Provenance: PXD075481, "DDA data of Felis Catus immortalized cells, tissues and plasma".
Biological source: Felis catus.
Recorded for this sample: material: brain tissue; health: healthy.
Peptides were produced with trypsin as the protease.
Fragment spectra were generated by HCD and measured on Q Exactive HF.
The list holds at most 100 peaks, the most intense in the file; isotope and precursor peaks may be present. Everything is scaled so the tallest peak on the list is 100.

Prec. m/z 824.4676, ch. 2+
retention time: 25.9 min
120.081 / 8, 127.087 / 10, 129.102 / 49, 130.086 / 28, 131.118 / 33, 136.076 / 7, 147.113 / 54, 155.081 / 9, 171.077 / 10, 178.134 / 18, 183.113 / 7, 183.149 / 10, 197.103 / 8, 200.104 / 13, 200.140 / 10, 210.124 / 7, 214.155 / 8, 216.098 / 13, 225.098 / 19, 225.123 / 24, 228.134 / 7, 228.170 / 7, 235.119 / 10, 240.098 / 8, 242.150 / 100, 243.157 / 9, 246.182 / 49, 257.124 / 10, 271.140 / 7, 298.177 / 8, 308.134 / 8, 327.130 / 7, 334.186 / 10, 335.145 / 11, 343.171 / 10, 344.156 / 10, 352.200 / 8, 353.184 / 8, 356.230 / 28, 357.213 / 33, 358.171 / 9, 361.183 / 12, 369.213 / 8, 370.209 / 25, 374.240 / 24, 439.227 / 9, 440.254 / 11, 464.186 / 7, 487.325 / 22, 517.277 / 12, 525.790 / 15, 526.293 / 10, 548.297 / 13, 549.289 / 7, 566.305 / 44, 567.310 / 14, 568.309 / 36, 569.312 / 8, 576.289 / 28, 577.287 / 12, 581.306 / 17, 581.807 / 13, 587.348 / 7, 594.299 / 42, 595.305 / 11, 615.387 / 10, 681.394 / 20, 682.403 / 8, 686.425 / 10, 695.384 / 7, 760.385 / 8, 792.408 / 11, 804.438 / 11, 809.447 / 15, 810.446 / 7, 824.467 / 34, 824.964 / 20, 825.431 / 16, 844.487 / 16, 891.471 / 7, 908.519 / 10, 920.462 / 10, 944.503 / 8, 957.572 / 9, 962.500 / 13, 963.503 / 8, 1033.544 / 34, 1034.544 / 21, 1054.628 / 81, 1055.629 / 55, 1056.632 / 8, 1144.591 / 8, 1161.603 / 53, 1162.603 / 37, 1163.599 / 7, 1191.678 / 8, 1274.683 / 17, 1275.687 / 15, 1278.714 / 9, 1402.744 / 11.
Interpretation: LQQSHPLSAAQIQVK
ID confidence: 0.99
Formula: C72H122N22O22 | Explained intensity: 79% | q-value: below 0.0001 | Protein match: Spectrin alpha, non-erythrocytic 1 (SPTAN1, A0ABI8AFI9) | Protein positions: 321-335 | Measured neutral mass: 1646.921 Da
Peak annotations: 147.113 = y1, 246.182 = y2, 374.240 = y3, 487.325 = y4, 615.387 = y5, 686.425 = y6, 844.487 = y8, 957.572 = y9, 1054.628 = y10, 1191.678 = y11, 1278.714 = y12, 242.150 = b2, 370.209 = b3, 594.299 = b5, 804.438 = b7, 891.471 = b8, 962.500 = b9, 1033.544 = b10, 517.277 = b10²⁺, 1161.603 = b11, 581.306 = b11²⁺, 1274.683 = b12, 1402.744 = b13, 129.102 = y1-H2O, 130.086 = y1-NH3, 228.170 = y2-H2O, 356.230 = y3-H2O, 357.213 = y3-NH3, 587.348 = y11-H2O²⁺, 695.384 = y13-NH3²⁺, 225.123 = b2-NH3, 352.200 = b3-H2O, 353.184 = b3-NH3, 439.227 = b4-H2O, 576.289 = b5-H2O, 944.503 = b9-H2O, 214.155 = a2, 566.305 = a5, 824.467 = precursor²⁺, 197.103 = internal SH-CO, 200.104 = internal AQ, 200.140 = internal QV-CO, 216.098 = internal QS, 225.098 = internal SH, 228.134 = internal QV, 235.119 = internal HP, 257.124 = internal QQ, 271.140 = internal AAQ, 298.177 = internal PLS, 344.156 = internal QQS, 358.171 = internal SAAQ, 369.213 = internal PLSA, 440.254 = internal PLSAA, 568.309 = internal PLSAAQ, 567.310 = a5+i, 569.312 = internal PLSAAQ+i, 577.287 = b5-H2O+i, 581.807 = b11²⁺+i, 595.305 = b5+i, 824.964 = precursor²⁺+i, 963.503 = b9+i, 1034.544 = b10+i, 1055.629 = y10+i, 1056.632 = y10+2i, 1162.603 = b11+i, 1163.599 = b11+2i, 1275.687 = b12+i